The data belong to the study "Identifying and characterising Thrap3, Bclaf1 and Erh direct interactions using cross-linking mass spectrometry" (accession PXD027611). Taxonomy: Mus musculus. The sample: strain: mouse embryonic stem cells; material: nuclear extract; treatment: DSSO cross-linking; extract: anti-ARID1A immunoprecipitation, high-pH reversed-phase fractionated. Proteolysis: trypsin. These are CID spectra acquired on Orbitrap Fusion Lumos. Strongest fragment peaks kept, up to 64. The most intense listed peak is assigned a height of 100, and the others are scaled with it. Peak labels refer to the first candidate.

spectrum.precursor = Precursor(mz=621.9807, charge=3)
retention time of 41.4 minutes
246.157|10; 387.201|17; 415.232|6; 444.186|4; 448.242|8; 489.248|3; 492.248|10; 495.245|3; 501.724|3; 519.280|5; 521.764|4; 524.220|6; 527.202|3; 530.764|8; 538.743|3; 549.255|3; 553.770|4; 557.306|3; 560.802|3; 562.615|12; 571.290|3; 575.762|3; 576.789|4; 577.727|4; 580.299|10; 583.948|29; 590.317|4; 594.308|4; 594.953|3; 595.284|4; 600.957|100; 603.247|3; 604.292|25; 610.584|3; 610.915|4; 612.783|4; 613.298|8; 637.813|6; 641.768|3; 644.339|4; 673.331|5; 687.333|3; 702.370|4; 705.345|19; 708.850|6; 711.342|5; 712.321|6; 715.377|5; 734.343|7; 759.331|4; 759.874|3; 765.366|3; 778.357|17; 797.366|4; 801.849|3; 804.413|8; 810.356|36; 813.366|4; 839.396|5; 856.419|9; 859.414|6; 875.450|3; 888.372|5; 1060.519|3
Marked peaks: 448.24: y4; 519.28: y5; 590.32: y6; 705.35: y7; 804.41: y8; 875.45: y9; 495.25: b9²⁺; 1060.52: b10; 530.76: b10²⁺; 580.30: b11²⁺; 637.81: b12²⁺; 673.33: b13²⁺; 708.85: b14²⁺; 859.41: b17²⁺; 687.33: y7-H2O; 595.28: y12-NH3²⁺; 521.76: b10-H2O²⁺; 571.29: b11-H2O²⁺
Candidates:
* [+27.9949]-TLKGETTTEAVDAATAEK: 25%
* T[+27.9949]LKGETTTEAVDAATAEK: 5%
Positional isomers that this scan does not fully resolve.
Observed mass: 1862.920 Da